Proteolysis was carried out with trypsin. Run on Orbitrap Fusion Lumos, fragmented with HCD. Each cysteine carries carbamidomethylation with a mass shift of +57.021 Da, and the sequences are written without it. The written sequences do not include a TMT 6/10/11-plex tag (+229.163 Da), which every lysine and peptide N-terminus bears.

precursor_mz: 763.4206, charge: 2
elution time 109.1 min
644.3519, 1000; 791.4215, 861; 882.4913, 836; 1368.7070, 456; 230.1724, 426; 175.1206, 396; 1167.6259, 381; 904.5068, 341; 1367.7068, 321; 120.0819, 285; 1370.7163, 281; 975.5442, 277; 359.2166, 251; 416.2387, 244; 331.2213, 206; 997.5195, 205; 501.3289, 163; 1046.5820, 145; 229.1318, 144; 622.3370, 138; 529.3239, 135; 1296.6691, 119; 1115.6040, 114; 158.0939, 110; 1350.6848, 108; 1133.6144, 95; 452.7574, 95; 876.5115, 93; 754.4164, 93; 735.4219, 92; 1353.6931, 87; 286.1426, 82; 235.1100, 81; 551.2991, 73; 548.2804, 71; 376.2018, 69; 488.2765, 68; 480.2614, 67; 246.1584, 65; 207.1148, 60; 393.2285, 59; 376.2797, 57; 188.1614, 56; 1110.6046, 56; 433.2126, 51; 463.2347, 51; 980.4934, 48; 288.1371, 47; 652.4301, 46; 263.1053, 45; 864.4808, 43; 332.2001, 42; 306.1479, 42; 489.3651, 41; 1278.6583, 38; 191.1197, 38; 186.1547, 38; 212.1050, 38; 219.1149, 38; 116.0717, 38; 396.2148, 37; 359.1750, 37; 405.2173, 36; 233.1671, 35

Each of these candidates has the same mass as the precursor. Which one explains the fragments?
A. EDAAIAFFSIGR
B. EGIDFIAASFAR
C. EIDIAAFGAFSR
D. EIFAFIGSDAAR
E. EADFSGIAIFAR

Pick B, EGIDFIAASFAR. The counts of b and y ions that match are 3 for A, 20 for B, 5 for C, 4 for D and 6 for E.

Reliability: very strong
Fragment assignments: 120.08: imm. F, 158.09: y1-NH3, 175.12: y1, 191.12: int FA-CO, 207.11: int SF-CO, 219.11: int FA, 229.13: y2-NH3, 230.17: whole tag, 235.11: int SF, 246.16: y2, 263.11: int DF, 286.14: int GID, 288.14: int ASF-H2O, 306.15: int ASF, 331.22: a1, 332.20: int FIA, 359.22: b1, 376.20: y3-NH3, 393.23: y3, 416.24: b2, 433.21: int GIDF, 463.23: y4-NH3, 480.26: y4, 501.33: a3, 529.32: b3, 551.30: y5, 622.34: y6, 644.35: b4, 735.42: y7, 754.42: p-H2O^2, 791.42: b5, 864.48: y8-H2O, 876.51: a6, 882.49: y8, 904.51: b6, 975.54: b7, 980.49: y9-NH3, 997.52: y9, 1046.58: b8, 1110.60: y10, 1115.60: b9-H2O, 1133.61: b9, 1167.63: y11